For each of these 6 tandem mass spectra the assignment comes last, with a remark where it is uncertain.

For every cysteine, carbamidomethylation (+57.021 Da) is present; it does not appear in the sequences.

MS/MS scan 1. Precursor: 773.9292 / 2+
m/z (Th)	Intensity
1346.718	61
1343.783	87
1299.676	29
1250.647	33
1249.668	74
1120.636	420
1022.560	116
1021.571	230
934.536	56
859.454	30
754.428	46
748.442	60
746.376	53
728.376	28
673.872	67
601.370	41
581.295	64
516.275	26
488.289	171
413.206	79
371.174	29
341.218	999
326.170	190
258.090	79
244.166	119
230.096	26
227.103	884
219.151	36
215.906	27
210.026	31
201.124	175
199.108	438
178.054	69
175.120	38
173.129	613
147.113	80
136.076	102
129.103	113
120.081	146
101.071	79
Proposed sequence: not identified

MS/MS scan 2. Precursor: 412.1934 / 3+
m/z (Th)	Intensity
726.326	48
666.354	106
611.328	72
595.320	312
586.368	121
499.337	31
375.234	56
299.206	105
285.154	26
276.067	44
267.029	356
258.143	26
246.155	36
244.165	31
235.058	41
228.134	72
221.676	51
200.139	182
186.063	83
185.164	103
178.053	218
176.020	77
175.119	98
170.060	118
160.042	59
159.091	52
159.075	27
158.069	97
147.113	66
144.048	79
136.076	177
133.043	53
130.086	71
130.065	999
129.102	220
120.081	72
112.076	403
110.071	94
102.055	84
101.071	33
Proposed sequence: CDCNVSVRPK
P(correct): 0.90
Peak annotations:
129.102	y1-18
130.086	y1-17
133.043	a1
147.113	y1
244.165	y2
276.067	b2
499.337	y4
586.368	y5

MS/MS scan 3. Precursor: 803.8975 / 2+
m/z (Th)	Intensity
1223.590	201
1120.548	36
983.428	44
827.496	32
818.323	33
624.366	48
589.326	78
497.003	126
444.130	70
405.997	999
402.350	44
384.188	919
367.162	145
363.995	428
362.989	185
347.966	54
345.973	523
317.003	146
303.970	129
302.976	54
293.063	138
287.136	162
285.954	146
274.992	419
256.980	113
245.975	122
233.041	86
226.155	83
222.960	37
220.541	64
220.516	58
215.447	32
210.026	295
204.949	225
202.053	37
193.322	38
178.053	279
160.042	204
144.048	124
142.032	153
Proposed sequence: unidentified

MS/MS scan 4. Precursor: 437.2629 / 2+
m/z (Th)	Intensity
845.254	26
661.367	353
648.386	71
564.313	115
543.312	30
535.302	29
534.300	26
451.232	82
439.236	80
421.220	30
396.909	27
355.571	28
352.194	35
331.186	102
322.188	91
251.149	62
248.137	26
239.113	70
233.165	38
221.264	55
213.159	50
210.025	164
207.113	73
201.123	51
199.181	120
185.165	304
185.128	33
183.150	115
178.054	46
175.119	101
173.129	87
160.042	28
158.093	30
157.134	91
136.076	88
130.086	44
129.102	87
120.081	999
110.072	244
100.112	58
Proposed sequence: VIPLEFR
P(correct): 0.85
Peak annotations:
120.081	F immonium
158.093	y1-17
175.119	y1
185.165	a2
213.159	b2
322.188	y2
331.186	y5(2+)
451.232	y3
564.313	y4
661.367	y5

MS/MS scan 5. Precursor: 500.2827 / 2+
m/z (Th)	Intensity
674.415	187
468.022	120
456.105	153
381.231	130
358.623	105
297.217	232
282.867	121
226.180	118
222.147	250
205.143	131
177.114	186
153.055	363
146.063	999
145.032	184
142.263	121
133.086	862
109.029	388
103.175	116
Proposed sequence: no peptide assigned

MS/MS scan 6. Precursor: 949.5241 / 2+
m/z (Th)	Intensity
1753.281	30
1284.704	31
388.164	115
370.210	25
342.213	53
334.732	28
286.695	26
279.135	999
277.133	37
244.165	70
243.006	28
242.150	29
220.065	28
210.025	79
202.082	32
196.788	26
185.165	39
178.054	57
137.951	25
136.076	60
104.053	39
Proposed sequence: MGAQILVEGNTAIVTGVPK
P(correct): 0.60
Peak annotations:
104.053	M immonium
244.165	y2
388.164	b4
1284.704	y13

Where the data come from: Proteins were proteolysed with trypsin. The mass spectrometer used for acquisition was Orbitrap Fusion. Charge deconvolution was applied to those fragments whose charge was readable.